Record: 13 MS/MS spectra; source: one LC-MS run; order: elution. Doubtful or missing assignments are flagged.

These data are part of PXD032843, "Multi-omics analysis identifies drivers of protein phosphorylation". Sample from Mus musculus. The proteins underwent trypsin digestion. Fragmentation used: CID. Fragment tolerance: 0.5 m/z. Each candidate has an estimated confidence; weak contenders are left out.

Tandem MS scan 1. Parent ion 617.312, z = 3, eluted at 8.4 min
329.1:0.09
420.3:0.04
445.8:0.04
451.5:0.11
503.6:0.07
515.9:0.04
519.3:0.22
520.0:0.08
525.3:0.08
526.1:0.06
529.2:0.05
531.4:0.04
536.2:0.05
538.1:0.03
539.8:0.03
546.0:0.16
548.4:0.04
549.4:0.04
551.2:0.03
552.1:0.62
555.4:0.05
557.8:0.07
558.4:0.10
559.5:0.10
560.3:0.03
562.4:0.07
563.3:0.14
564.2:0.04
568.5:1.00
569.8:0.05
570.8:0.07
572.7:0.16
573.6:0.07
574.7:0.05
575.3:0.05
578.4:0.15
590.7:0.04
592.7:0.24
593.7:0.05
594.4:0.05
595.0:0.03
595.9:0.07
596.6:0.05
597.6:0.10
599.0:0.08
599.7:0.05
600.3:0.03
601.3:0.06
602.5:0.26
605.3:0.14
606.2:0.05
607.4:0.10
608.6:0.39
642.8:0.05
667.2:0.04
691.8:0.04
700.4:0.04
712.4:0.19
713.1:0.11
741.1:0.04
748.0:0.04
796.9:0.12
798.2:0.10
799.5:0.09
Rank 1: unassigned

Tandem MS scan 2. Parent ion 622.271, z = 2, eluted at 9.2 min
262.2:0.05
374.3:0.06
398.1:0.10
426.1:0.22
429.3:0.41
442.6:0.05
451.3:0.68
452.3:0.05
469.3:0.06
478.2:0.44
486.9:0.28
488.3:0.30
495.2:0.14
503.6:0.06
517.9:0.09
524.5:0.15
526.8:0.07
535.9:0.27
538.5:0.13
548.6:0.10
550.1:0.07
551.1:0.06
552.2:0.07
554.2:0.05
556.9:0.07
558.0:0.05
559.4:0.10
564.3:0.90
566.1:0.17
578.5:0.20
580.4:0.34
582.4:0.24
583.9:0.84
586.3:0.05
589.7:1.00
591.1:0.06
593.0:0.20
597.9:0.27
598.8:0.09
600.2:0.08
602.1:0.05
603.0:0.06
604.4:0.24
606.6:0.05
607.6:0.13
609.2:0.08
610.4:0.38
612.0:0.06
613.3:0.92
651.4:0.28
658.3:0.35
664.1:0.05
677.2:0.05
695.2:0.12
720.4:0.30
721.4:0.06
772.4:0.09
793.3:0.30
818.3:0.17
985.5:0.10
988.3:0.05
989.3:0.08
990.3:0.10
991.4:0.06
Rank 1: [+42.0106]-MDHS[+79.9663]AEK[+304.2071] (95%)
Interpreted peaks: y1 451.3; y2 580.4; y3 651.4; y4 818.3; y5^2+ 478.2; y6^2+ 535.9; b3 426.1; b4 593.0; b5 664.1; b6 793.3; y4-H3PO4 720.4; y5-H3PO4^2+ 429.3; y6-H3PO4^2+ 486.9; b4-H3PO4 495.2; b5-H3PO4 566.1; b6-H3PO4 695.2; a3 398.1; p-H2O^2+ 613.3; y1 isotope 452.3; y4-H3PO4 isotope 721.4

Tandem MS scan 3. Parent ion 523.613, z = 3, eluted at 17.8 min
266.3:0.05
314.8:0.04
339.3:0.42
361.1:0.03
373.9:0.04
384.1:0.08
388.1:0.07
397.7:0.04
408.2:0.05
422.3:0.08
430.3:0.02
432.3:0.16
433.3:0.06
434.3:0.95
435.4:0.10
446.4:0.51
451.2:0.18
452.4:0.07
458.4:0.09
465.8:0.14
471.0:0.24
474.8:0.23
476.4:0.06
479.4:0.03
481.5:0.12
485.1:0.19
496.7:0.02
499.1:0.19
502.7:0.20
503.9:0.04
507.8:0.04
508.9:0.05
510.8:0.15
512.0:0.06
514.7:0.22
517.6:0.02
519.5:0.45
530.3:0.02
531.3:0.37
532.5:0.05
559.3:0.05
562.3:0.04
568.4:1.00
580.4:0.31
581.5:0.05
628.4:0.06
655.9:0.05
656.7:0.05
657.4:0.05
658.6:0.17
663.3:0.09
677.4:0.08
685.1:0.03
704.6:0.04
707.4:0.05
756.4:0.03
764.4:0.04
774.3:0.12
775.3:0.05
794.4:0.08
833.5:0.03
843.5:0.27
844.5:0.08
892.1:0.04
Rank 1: [+304.2071]-EPPPS[+79.9663]PEK[+304.2071] (95%)
Interpreted peaks: y1 451.2; y2 580.4; y3 677.4; y3^2+ 339.3; y7^2+ 568.4; b1 434.3; b2 531.3; b3 628.4; y2-H2O 562.3; y5-H3PO4 843.5; y5-H3PO4^2+ 422.3; b4-H2O 707.4; b5-H3PO4 794.4; b5-H3PO4^2+ 397.7; b6-H3PO4^2+ 446.4; b7-H3PO4^2+ or y6-H2O^2+ 510.8; y7-H3PO4^2+ or y6^2+ 519.5; b1 isotope 435.4; y1 isotope 452.4; y2 isotope 581.5; y5-H3PO4 isotope 844.5

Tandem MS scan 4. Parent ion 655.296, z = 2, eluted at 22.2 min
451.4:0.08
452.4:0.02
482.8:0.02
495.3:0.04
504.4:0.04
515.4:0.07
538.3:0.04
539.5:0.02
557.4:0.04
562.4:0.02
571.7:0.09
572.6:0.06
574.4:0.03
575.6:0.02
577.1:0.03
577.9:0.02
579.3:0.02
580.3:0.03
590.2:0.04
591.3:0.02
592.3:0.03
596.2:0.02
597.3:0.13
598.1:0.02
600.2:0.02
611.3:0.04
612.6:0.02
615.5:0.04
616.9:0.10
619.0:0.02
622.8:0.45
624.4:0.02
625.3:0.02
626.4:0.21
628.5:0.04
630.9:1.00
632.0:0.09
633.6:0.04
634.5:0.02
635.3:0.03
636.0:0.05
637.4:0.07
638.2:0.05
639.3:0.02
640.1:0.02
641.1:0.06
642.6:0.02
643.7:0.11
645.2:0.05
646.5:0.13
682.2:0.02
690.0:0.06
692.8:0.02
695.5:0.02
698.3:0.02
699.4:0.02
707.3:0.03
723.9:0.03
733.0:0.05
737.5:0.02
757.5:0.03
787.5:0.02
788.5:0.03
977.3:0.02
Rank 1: not identified

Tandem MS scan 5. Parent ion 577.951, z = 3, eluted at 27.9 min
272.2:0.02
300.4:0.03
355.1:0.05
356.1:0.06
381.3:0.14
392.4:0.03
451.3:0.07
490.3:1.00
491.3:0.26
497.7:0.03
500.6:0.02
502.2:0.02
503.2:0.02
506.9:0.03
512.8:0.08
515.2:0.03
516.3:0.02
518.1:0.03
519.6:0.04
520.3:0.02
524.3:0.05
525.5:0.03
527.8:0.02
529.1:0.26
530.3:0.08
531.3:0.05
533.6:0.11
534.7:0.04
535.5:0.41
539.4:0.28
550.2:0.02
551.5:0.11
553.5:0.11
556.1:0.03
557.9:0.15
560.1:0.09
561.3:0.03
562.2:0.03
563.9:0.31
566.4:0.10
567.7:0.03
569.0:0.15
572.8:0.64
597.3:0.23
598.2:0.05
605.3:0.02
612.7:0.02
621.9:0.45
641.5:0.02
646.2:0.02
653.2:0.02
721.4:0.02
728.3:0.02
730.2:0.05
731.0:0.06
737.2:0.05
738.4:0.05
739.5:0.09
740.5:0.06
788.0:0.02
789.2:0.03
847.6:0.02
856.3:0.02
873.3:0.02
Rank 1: [+304.2071]-SSS[+79.9663]PLDRDPAFR (50%); or [+304.2071]-SS[+79.9663]SPLDRDPAFR (20%); or [+304.2071]-S[+79.9663]SSPLDRDPAFR (5%)
Positional isomers that this scan does not fully resolve.
Interpreted peaks (first sequence): y4 490.3; y5 605.3; y6^2+ 381.3; b1 392.4; b3 646.2; b5 856.3; b7-H3PO4^2+ 515.2; b8-H3PO4^2+ 572.8; a2 451.3; y4 isotope 491.3

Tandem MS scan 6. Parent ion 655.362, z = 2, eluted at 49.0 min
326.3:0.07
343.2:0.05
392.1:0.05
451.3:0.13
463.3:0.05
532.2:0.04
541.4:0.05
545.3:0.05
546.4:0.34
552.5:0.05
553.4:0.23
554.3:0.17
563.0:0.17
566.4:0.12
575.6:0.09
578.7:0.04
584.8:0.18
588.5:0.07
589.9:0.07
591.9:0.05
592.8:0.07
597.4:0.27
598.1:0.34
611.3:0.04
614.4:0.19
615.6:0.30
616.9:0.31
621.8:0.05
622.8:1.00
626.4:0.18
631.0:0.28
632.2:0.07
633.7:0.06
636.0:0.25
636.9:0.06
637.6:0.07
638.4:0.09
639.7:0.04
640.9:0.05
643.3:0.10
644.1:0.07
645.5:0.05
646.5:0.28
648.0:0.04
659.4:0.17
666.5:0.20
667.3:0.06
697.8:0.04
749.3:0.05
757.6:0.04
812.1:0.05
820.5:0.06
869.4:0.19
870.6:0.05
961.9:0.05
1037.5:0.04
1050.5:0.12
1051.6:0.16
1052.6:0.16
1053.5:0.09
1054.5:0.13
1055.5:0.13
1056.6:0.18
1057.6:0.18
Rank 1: not identified

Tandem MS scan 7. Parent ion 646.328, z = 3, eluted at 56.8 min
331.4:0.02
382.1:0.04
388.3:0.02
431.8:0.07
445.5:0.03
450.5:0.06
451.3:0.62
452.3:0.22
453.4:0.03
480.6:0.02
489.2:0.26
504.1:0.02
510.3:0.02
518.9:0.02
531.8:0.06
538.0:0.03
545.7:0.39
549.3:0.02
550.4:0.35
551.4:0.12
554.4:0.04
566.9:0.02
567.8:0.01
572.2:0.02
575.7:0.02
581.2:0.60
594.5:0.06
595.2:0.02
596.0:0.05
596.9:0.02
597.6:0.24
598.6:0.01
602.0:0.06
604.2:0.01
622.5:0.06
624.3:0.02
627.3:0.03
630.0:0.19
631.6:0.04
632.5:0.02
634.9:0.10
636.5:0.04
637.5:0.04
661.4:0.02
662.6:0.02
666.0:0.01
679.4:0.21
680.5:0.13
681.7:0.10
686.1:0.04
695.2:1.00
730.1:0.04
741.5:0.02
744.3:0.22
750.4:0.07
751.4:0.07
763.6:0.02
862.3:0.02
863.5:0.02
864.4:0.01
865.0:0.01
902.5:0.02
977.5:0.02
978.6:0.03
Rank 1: [+304.2071]-C[+57.0215]GINIDLS[+79.9663]DNK[+304.2071] (65%)
Interpreted peaks: y1 451.3; b7^2+ 545.7; b10^2+ 744.3; b10-H3PO4^2+ 695.2; b6^2+ or y6-H3PO4^2+ 489.2; y1 isotope 452.3

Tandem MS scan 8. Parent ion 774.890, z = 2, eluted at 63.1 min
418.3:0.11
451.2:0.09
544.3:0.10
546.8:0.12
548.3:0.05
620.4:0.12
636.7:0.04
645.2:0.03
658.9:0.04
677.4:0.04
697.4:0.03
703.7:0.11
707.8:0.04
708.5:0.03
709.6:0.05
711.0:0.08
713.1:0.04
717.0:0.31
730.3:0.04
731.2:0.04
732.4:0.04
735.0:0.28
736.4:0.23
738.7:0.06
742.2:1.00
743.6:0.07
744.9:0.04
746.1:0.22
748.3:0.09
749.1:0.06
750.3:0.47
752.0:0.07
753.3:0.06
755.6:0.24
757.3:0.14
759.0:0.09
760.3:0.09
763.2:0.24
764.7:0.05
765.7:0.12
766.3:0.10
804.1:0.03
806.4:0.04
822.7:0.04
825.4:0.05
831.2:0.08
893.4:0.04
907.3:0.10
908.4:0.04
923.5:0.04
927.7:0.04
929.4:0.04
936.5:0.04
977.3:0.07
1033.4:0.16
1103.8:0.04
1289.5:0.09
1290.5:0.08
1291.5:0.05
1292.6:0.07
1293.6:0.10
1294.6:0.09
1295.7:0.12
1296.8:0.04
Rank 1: [+304.2071]-LGS[+79.9663]TGENFLAR (80%)
Interpreted peaks: y5 620.4; y7 806.4; y8 907.3; b1 418.3; b6 929.4; y10-H3PO4 1033.4; b3-H3PO4 544.3; b4-H3PO4 645.2; p-H2O^2+ 765.7; y8 isotope 908.4

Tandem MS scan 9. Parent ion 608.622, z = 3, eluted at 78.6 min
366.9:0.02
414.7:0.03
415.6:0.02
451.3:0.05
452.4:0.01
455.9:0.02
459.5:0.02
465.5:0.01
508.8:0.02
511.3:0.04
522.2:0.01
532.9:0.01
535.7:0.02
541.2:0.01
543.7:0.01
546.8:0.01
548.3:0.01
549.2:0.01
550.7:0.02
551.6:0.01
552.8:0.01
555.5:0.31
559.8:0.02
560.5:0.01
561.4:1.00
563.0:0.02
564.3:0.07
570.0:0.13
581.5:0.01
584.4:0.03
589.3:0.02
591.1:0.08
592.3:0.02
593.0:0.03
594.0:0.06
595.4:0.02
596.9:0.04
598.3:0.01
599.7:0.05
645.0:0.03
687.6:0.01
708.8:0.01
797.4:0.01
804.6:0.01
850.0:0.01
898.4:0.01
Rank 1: unknown

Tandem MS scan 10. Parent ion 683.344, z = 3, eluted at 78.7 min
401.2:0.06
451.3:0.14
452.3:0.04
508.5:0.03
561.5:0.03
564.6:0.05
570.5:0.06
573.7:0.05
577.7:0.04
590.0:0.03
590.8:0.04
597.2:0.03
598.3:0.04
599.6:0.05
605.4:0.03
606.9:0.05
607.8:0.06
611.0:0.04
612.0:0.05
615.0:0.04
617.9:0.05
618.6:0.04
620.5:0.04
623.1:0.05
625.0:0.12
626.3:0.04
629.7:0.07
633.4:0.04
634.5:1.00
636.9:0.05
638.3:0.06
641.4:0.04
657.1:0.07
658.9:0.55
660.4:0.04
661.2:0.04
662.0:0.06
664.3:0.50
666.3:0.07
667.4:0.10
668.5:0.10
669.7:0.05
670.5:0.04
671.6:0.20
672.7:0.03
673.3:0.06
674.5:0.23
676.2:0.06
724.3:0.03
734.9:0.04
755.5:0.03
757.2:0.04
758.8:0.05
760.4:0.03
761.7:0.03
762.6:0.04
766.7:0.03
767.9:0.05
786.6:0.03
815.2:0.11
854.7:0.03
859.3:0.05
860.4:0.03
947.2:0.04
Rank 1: no peptide assigned

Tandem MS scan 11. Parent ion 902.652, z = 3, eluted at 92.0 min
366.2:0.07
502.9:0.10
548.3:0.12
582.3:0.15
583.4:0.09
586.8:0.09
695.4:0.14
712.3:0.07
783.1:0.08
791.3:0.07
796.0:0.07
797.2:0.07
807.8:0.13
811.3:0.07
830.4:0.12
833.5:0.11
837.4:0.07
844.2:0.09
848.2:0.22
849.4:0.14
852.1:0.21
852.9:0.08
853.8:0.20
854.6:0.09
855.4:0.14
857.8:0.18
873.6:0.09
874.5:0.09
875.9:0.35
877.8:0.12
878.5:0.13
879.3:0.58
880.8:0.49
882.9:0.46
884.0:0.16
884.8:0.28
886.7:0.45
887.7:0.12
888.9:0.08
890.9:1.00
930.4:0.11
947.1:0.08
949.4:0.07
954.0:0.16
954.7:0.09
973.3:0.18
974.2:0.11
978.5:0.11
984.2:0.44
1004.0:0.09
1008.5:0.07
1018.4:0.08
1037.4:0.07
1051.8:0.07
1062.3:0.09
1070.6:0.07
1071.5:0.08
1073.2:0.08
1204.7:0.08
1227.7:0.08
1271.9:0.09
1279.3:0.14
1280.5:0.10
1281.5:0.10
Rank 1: no confident match

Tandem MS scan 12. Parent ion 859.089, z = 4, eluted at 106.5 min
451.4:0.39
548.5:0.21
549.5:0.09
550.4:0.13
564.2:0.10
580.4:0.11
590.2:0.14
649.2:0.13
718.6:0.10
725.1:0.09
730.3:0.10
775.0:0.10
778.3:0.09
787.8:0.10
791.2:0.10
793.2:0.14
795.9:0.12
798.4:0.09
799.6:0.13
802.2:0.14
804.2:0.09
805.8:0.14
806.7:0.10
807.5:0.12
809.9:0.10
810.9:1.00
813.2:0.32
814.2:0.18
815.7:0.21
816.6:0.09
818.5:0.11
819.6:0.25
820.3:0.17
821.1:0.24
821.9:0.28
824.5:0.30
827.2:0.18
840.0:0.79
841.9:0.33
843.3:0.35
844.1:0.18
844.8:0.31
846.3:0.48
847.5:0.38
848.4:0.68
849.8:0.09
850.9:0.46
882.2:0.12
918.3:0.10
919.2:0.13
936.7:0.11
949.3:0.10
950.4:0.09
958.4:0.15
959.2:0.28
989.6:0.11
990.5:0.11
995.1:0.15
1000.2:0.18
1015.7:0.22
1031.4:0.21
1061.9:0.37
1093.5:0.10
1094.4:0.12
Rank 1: no peptide assigned

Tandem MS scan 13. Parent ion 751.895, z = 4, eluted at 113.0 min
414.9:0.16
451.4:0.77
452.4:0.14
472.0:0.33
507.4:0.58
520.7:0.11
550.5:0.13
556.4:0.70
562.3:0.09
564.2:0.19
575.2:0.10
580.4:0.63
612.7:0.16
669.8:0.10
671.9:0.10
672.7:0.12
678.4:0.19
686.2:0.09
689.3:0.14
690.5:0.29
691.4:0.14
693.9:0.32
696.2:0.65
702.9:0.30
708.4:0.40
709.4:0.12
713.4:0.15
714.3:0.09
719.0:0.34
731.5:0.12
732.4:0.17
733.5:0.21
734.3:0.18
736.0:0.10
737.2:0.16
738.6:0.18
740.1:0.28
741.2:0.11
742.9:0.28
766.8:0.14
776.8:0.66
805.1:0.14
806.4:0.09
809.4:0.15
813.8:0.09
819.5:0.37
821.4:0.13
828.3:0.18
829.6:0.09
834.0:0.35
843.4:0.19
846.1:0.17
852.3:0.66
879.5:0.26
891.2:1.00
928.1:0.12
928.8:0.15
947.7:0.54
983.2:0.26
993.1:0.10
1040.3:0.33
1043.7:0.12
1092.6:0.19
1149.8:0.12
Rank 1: no confident match